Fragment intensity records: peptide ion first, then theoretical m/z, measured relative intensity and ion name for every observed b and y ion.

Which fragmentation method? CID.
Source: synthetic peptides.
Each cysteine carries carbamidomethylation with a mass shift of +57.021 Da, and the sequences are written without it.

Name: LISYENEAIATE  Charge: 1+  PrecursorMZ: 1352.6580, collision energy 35
-----
477.271 [10] [b4]
606.313 [40] [b5]
633.309 [20] [y6]
720.356 [50] [b6]
747.352 [40] [y7]
849.399 [140] [b7]
876.395 [20] [y8]
920.436 [519] [b8]
1033.520 [999] [b9]
1039.458 [30] [y9]
1104.557 [729] [b10]
1126.490 [50] [y10]
1205.605 [529] [b11]
-----

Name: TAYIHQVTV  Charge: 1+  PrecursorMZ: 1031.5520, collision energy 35
-----
583.320 [150] [y5]
586.298 [150] [b5]
696.404 [100] [y6]
714.357 [470] [b6]
813.425 [999] [b7]
859.467 [50] [y7]
914.473 [300] [b8]
-----

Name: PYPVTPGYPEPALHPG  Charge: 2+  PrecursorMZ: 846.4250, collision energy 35
-----
261.123 [30] [b2]
310.151 [10] [y3]
358.176 [20] [b3]
457.245 [50] [b4]
558.292 [150] [b5]
567.783 [90] [y11(2+)]
591.325 [80] [y6]
618.306 [140] [y12(2+)]
712.366 [20] [b7]
716.367 [999] [y14(2+)]
760.383 [230] [b14(2+)]
797.899 [70] [y15(2+)]
808.909 [30] [b15(2+)]
817.420 [240] [y8]
875.430 [100] [b8]
980.484 [30] [y9]
1037.505 [40] [y10]
1101.525 [60] [b10]
1134.558 [729] [y11]
1235.605 [140] [y12]
1334.674 [20] [y13]
1382.699 [40] [b13]
1431.727 [80] [y14]
1519.758 [20] [b14]
-----

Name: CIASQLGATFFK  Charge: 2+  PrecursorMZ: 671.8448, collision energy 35
-----
274.122 [250] [b2]
294.181 [100] [y2]
345.159 [190] [b3]
432.191 [50] [b4]
441.250 [160] [y3]
499.769 [10] [y9(2+)]
542.297 [290] [y4]
560.250 [100] [b5]
613.334 [110] [y5]
730.355 [30] [b7]
783.440 [360] [y7]
801.392 [80] [b8]
902.440 [80] [b9]
911.499 [150] [y8]
998.531 [480] [y9]
1049.508 [40] [b10]
1069.568 [999] [y10]
1196.577 [60] [b11]
-----